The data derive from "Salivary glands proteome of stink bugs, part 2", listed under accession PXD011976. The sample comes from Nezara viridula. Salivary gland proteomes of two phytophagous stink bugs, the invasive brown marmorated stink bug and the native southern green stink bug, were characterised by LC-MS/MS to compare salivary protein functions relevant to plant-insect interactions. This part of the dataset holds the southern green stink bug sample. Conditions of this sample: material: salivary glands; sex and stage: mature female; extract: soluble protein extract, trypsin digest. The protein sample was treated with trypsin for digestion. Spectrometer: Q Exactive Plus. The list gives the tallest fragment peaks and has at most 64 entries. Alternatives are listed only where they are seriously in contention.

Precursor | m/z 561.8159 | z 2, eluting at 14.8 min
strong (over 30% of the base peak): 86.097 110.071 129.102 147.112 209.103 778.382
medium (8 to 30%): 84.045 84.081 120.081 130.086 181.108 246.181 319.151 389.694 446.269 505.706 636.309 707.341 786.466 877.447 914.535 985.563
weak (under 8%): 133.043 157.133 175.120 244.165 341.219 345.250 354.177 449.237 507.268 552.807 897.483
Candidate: HAQAVEAAVVK
Match confidence: very strong, 99%
Modified residues: none
Formula: C49H83N15O15
Precursor error: -1.8 ppm
Intensity explained: 85%
Bonds covered: 9 of 10
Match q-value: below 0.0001
Species: Nezara viridula
Neutral mass: 1121.617 Da
Stretches of unproven order: A4-V5
Ions assigned:
84.05  immonium E-H2O
84.08  immonium K-NH3
110.07  immonium H
129.10  y1-H2O
130.09  y1-NH3
147.11  y1
181.11  a2
209.10  b2
244.17  y5++
246.18  y2
319.15  b3-H2O
341.22  int. AAVV
345.25  y3
354.18  b7++
389.69  b8++
507.27  b5
552.81  precursor-H2O++
636.31  b6
707.34  b7
778.38  b8
786.47  y8
877.45  b9
914.54  y9
985.56  y10